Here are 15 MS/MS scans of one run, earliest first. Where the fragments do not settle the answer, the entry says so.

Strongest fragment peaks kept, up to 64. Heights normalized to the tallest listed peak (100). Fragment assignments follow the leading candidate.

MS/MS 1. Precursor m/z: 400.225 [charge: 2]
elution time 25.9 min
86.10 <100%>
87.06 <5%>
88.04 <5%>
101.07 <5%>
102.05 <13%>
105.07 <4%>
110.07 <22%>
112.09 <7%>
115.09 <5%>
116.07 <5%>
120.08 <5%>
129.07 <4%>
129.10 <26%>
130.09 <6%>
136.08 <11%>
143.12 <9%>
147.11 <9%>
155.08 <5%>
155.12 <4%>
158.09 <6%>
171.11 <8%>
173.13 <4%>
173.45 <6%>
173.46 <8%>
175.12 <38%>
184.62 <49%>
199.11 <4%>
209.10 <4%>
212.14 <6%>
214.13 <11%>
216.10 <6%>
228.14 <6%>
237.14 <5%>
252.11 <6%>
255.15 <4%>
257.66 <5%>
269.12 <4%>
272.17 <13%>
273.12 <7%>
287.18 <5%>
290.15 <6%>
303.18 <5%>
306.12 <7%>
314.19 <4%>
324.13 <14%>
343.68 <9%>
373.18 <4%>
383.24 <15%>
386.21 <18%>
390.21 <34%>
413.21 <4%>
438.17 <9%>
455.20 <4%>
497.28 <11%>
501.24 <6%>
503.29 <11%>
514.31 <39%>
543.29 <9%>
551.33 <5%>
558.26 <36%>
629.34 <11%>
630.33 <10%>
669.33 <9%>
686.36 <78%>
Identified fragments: y1 = 175.12, y2 = 272.17, y3 = 386.21, y4 = 514.31, y4²⁺ = 257.66, y1-NH3 = 158.09, y2-NH3 = 255.15, y4-NH3 = 497.28, b4-NH3²⁺ = 199.11, a1 = 88.04, immonium N = 87.06, immonium R-NH3 = 112.09
Candidate: DAVKNPR (prob. 70%)
Further peaks fit a co-eluting peptide: DAHNQELSQR, 3+, precursor 399.86. Ions: y2 = 303.18, b3 = 324.13, y3 = 390.21, b4 = 438.17, y4 = 503.29

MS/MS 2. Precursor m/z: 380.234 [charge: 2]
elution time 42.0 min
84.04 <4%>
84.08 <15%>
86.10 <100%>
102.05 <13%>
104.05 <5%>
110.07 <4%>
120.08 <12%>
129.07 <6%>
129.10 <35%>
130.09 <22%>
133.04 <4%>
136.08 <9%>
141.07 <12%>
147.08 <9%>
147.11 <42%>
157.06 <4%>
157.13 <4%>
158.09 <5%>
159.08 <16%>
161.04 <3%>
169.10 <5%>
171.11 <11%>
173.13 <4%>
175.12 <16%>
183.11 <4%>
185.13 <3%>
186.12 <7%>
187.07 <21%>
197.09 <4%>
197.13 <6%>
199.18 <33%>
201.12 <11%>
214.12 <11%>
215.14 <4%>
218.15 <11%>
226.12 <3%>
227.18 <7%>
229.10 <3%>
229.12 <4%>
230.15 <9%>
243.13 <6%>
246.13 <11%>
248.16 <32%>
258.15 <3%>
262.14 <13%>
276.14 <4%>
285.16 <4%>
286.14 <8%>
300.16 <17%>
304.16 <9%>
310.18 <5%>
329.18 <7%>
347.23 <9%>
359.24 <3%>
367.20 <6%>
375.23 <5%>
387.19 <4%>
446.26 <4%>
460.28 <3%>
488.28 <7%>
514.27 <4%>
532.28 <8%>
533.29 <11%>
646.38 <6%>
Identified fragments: y1 = 147.11, y2 = 248.16, y3 = 347.23, y5 = 533.29, y6 = 646.38, b2 = 227.18, y1-H2O = 129.10, y1-NH3 = 130.09, y2-H2O = 230.15, y5-H2O²⁺ = 258.15, a2 = 199.18, int. GEV = 286.14, int. LGE = 300.16, int. GEVT = 387.19, immonium E-H2O = 84.04, immonium K-NH3 = 84.08, immonium L/I = 86.10, immonium E = 102.05
Candidate: ILGEVTK (prob. 70%)

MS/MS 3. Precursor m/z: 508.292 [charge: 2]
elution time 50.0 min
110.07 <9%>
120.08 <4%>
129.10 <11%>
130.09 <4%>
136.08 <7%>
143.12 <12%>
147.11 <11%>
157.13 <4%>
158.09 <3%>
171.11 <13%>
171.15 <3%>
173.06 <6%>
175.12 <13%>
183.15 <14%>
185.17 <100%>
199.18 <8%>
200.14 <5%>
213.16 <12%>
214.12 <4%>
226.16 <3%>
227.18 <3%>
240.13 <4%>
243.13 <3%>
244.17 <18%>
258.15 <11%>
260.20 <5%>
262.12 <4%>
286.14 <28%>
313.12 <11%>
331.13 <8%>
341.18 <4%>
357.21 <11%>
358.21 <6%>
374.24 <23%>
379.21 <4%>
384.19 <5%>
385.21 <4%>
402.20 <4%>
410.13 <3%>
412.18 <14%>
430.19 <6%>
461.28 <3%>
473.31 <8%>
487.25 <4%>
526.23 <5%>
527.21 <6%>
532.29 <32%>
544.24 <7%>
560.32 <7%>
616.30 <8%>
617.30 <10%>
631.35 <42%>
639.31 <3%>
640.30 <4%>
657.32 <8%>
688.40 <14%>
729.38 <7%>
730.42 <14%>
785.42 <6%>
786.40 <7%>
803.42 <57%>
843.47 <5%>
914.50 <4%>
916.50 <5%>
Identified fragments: y1 = 147.11, y2 = 260.20, y5 = 473.31, y8 = 803.42, b2 = 213.16, b7 = 657.32, y1-H2O = 129.10, y1-NH3 = 130.09, y8-H2O = 785.42, y8-NH3 = 786.40, b7-H2O = 639.31, b7-NH3 = 640.30, a2 = 185.17, int. GGV = 214.12, int. SNE-H2O = 313.12, int. SNE = 331.13
Candidate: VLSNEGGVLK (prob. 90%)
Protein's organism: Fusobacterium nucleatum
Further peaks fit a co-eluting peptide: VAIIEENPK, 2+, precursor 506.79. Ions: b2 = 171.11, y2 = 244.17, y3 = 358.21, y4 = 487.25, y5 = 616.30, y6 = 729.38

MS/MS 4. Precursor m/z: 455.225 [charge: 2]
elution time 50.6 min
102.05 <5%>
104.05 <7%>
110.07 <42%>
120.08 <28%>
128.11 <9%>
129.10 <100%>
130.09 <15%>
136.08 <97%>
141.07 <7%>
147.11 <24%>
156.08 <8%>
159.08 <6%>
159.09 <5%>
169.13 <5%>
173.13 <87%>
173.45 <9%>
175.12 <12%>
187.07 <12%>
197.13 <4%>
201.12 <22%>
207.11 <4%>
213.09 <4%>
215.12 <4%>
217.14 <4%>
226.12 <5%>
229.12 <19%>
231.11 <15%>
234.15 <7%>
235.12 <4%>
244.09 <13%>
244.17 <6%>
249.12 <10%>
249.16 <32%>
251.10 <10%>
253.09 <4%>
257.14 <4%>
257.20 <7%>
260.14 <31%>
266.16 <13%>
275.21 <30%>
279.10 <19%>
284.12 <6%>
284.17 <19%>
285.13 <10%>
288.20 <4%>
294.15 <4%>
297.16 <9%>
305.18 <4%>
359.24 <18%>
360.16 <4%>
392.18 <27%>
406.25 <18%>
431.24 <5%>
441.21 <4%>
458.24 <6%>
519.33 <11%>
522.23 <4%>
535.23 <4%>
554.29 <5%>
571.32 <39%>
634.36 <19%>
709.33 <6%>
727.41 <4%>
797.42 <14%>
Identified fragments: y1 = 147.11, y2 = 284.17, y3 = 431.24, y5 = 709.33, b2 = 201.12, y1-H2O = 129.10, y1-NH3 = 130.09, y2-H2O = 266.16, a2 = 173.13, immonium H = 110.07, immonium F = 120.08, immonium Y = 136.08
Candidate: SIDYFHK (prob. 55%)
Further peaks fit a co-eluting peptide: IYDIMKK, 2+, precursor 455.76. Ions: y2 = 275.21, b3 = 392.18, y3 = 406.25, y4 = 519.33, y5 = 634.36, y6 = 797.42

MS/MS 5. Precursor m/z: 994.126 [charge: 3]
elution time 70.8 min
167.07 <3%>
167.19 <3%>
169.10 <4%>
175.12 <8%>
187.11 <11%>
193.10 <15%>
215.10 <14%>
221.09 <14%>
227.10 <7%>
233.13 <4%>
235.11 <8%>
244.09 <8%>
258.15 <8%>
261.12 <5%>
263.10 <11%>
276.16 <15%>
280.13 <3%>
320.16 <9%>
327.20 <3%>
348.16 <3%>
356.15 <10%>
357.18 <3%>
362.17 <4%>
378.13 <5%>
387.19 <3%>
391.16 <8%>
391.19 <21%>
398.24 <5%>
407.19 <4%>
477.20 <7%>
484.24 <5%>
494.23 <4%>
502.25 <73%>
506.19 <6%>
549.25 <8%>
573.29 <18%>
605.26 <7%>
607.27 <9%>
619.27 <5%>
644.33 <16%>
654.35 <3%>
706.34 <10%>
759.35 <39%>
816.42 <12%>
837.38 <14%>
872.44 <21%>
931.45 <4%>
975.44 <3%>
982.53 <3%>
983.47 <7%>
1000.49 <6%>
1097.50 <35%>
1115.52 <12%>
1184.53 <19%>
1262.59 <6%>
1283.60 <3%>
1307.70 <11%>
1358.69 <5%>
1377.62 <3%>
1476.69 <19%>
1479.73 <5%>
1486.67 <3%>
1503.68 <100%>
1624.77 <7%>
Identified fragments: nothing assigned
Candidate: no reliable match

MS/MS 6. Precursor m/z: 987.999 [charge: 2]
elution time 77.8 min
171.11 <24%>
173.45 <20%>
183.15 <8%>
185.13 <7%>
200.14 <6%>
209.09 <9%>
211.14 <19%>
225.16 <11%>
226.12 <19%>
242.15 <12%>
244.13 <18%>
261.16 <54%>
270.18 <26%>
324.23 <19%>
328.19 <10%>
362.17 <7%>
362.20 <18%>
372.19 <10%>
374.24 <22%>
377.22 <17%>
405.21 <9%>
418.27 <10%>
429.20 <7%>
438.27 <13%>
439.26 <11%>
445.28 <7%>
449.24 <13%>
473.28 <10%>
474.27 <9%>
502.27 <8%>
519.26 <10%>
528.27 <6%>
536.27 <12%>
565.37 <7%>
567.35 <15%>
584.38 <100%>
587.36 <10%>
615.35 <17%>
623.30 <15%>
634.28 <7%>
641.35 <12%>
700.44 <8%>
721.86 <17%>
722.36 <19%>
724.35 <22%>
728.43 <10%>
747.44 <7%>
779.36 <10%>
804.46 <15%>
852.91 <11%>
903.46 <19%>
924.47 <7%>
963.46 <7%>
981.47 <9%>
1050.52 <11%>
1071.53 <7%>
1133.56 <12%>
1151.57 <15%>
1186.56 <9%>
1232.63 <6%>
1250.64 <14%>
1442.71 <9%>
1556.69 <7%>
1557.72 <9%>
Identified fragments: nothing assigned
Candidate: no peptide assigned

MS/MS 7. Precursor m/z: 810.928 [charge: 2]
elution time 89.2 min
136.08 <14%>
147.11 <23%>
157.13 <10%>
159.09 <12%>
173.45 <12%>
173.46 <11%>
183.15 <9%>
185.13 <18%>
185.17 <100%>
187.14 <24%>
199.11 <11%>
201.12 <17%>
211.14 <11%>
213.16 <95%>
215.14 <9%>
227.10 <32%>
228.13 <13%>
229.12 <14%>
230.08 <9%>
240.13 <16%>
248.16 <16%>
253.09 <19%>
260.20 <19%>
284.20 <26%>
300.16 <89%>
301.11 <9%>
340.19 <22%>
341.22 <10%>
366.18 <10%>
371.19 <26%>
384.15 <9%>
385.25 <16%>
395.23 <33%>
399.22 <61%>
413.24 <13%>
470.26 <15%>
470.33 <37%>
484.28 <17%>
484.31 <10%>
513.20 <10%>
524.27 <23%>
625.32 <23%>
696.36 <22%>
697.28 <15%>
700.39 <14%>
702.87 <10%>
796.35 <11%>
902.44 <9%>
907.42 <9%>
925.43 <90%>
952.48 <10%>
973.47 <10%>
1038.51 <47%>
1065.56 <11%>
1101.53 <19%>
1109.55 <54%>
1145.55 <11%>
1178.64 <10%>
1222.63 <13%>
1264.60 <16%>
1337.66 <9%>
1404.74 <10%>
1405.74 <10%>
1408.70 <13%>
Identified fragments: nothing assigned
Candidate: none found

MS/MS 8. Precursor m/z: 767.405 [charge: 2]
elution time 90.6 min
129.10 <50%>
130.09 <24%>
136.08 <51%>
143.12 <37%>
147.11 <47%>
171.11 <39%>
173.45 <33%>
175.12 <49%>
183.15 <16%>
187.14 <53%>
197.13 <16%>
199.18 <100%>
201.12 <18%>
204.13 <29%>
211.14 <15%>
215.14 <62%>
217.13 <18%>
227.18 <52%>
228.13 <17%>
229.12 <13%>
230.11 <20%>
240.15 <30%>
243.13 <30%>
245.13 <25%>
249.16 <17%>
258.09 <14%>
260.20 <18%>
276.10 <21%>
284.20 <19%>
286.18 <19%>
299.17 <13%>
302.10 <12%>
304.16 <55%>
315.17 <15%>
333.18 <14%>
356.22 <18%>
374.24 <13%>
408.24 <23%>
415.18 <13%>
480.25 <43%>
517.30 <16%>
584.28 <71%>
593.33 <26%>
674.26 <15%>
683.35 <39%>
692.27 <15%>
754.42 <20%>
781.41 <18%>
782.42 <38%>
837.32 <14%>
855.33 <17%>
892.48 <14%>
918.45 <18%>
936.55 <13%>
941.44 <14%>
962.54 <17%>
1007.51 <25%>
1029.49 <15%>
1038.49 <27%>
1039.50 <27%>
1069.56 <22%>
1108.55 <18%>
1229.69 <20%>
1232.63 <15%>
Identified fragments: y1 = 147.11, y2 = 260.20, y8 = 918.45, b2 = 171.11, y1-H2O = 129.10, y1-NH3 = 130.09, y9-NH3 = 1029.49, b9-H2O = 941.44, a2 = 143.12
Candidate: GLFGLQNNDSVEIK (prob. 65%)

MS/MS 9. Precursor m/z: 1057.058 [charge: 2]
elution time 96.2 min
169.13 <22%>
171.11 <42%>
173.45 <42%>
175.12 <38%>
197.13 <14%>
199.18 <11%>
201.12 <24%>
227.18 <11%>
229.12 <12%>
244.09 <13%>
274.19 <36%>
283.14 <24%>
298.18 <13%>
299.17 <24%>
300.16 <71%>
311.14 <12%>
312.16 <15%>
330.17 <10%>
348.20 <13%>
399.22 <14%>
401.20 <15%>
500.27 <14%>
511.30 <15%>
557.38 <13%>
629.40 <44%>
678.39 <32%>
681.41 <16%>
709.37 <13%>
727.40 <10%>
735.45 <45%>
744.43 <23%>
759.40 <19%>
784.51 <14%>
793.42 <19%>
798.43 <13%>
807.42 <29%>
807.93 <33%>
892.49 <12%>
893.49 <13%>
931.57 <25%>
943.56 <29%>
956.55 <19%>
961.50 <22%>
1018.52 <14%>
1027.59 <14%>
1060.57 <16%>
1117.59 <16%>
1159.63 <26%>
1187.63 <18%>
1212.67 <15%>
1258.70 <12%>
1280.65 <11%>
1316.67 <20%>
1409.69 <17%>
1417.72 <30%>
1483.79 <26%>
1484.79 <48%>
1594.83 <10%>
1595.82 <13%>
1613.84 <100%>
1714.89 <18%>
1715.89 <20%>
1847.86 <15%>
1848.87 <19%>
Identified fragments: y1 = 175.12, y2 = 274.19, y5 = 629.40, y6 = 744.43, y8 = 943.56, y10 = 1187.63, y11 = 1316.67, y12 = 1417.72, y12²⁺ = 709.37, y14 = 1613.84, y14²⁺ = 807.42, y15 = 1714.89, b2 = 171.11, b3 = 300.16, b4 = 399.22, b5 = 500.27, y6-NH3 = 727.40, y14-H2O = 1595.82, int. PV-CO = 169.13, int. PV = 197.13, int. IL-CO = 199.18, int. VT = 201.12, int. IL = 227.18, int. EV = 229.12, int. VTP = 298.18, int. EVT-H2O = 312.16, int. EVT = 330.17, y14²⁺+i = 807.93, y15+i = 1715.89
Candidate: GIEVTPVTEEDAKDILEVR (prob. 99%)
Protein's organism: Fusobacterium nucleatum

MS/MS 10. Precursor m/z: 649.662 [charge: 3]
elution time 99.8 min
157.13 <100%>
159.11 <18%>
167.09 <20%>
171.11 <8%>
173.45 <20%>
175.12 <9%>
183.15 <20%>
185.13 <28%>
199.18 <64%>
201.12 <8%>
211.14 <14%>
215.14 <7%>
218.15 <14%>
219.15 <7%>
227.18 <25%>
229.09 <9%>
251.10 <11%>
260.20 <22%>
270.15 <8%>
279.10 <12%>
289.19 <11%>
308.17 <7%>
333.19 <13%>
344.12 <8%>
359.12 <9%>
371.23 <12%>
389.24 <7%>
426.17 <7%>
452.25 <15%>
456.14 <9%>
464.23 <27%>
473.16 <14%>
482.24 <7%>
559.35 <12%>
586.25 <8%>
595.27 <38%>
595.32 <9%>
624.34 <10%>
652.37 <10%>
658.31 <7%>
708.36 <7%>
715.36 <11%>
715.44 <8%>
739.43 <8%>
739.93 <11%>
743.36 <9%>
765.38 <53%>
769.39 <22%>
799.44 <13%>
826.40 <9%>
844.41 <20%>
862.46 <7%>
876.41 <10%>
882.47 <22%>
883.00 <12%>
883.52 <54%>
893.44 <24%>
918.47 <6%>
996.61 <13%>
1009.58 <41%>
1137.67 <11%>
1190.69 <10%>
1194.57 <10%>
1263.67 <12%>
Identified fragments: nothing assigned
Candidate: no peptide assigned
A peptide near this m/z would explain some peaks: ILNNDEIKPIFSIYAAK, 3+, precursor 650.37. Ions: y2 = 218.15, b2 = 227.18, y3 = 289.19, y4 = 452.25, y6 = 652.37, y7 = 799.44, y9 = 1009.58, y10 = 1137.67

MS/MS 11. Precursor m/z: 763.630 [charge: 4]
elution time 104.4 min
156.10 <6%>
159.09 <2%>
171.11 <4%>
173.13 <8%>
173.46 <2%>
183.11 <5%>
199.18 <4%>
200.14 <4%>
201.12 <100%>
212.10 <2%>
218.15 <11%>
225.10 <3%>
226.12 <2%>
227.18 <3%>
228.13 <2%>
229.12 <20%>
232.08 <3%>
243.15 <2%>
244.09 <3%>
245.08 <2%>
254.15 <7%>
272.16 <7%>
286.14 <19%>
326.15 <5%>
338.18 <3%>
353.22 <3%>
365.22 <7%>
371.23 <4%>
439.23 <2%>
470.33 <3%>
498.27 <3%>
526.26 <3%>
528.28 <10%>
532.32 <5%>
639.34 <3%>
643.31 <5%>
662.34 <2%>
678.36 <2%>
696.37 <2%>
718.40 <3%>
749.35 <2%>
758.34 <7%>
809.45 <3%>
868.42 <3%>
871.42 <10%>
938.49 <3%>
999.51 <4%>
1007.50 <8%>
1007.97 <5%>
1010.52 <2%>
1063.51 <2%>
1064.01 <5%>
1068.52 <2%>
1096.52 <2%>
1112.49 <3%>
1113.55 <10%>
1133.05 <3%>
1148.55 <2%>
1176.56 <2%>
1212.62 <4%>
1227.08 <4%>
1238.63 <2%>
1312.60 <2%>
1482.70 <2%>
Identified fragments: nothing assigned
Candidate: no confident match

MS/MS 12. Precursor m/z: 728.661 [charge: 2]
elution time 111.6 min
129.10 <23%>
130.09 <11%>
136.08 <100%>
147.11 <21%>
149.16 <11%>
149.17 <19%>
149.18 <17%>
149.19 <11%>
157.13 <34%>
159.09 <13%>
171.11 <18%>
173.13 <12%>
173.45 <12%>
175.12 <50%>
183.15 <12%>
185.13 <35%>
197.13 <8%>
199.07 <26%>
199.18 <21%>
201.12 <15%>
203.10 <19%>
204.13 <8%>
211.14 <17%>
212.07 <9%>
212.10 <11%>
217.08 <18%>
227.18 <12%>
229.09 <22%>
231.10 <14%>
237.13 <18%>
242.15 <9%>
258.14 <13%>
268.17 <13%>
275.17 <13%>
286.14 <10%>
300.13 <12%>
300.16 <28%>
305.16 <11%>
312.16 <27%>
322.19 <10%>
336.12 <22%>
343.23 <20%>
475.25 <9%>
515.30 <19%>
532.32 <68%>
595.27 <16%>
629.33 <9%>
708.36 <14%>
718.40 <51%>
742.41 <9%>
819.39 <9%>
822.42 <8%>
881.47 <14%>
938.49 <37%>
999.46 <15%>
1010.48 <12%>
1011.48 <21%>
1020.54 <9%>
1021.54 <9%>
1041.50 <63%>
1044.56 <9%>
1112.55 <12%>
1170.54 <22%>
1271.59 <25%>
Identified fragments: nothing assigned
Candidate: unknown

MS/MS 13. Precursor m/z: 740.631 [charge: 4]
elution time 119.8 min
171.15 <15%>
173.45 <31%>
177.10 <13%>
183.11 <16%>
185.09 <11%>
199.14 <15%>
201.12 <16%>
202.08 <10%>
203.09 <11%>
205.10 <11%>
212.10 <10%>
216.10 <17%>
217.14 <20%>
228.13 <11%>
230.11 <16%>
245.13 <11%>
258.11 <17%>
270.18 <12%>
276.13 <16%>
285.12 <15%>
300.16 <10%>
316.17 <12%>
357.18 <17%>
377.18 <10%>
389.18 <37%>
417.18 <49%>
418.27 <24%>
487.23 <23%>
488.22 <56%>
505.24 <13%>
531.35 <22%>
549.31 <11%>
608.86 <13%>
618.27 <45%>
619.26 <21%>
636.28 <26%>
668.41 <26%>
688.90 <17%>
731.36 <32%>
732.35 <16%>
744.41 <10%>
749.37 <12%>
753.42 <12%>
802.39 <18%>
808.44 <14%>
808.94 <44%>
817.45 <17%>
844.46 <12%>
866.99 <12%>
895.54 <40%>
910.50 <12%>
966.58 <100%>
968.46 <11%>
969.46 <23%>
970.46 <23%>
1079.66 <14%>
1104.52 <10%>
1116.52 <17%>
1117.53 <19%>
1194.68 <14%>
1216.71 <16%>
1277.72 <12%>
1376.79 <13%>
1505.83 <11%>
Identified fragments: nothing assigned
Candidate: unknown

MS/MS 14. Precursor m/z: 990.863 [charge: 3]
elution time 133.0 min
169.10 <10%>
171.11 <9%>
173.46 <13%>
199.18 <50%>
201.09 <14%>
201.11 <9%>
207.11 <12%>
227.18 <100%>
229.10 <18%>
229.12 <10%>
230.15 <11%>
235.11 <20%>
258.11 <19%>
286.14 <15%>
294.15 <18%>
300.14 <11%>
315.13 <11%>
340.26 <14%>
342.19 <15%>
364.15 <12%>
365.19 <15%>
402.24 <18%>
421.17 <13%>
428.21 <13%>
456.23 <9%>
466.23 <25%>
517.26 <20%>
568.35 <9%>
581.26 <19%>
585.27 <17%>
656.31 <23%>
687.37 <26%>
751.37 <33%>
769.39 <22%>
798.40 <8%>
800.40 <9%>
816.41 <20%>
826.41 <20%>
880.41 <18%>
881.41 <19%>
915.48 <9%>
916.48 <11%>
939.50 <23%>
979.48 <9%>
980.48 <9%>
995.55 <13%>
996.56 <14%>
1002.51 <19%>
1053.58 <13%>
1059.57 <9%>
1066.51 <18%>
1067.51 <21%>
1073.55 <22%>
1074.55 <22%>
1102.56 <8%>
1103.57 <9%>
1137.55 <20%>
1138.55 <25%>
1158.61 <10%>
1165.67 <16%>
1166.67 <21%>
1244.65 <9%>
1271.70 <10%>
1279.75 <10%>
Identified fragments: nothing assigned
Candidate: unidentified

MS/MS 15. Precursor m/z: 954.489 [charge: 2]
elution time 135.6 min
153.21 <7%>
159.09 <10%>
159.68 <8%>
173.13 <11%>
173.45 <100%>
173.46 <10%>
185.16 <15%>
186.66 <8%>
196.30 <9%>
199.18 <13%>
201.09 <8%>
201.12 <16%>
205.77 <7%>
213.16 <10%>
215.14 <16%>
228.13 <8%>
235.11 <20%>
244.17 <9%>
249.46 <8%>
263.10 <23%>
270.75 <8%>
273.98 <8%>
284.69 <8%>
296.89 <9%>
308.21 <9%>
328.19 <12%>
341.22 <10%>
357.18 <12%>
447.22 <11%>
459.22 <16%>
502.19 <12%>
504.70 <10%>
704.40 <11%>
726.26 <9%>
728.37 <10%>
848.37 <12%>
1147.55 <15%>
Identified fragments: nothing assigned
Candidate: no confident match

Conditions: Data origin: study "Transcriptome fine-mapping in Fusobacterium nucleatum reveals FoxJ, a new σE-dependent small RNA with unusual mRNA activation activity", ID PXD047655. Origin (species): Fusobacterium nucleatum subsp. nucleatum ATCC 23726. Sample details: strain: ATCC 23726; material: cells; genome: NZ_CP028109.1. Proteolytic enzyme: trypsin. Mass spectrometer Orbitrap Fusion, fragmentation HCD.